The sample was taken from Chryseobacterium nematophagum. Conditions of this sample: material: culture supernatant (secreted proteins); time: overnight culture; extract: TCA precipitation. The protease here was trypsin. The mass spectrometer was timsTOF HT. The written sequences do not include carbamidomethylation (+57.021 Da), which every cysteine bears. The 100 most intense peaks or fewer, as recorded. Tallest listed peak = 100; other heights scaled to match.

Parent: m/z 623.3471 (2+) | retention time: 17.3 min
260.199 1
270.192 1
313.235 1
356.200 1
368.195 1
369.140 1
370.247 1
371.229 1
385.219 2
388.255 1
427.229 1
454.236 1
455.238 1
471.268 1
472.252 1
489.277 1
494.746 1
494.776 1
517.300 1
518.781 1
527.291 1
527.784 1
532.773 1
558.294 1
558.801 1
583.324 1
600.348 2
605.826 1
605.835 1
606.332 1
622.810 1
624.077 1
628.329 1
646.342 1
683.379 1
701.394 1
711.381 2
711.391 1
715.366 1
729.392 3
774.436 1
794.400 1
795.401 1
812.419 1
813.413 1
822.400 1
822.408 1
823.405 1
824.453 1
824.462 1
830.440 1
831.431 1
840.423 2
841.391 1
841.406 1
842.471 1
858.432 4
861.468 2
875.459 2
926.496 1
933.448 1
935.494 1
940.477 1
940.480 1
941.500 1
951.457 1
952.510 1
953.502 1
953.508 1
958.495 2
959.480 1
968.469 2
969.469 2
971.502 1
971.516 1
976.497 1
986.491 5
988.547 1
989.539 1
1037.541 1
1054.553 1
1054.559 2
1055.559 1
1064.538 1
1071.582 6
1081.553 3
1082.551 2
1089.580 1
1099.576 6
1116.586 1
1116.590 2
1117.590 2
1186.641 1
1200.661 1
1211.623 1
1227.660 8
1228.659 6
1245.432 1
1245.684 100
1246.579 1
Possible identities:
1) RLDSKEEQLK: 0.99
Error: +5.8 ppm | Bond coverage: 9 of 9 | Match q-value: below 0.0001 | Observed mass: 1244.680 Da | Residues whose order the peaks leave open: none
Explained peaks: y2 (260.199), y3 (388.255), y4 (517.300), y5 (646.342), y6 (774.436), y7 (861.468), y8 (976.497), y9 (1089.580), b2 (270.192), b3 (385.219), b4 (472.252), b5 (600.348), b6 (729.392), b7 (858.432), b8 (986.491), b9 (1099.576), y3-H2O (370.247), y3-NH3 (371.229), y5-H2O (628.329), b3-NH3 (368.195), b5-NH3 (583.324), b6-H2O (711.381), b7-H2O (840.423), b7-NH3 (841.406), b8-NH3 (969.469), a6 (701.394), a7 (830.440), a8 (958.495), a9 (1071.582), precursor (1245.684)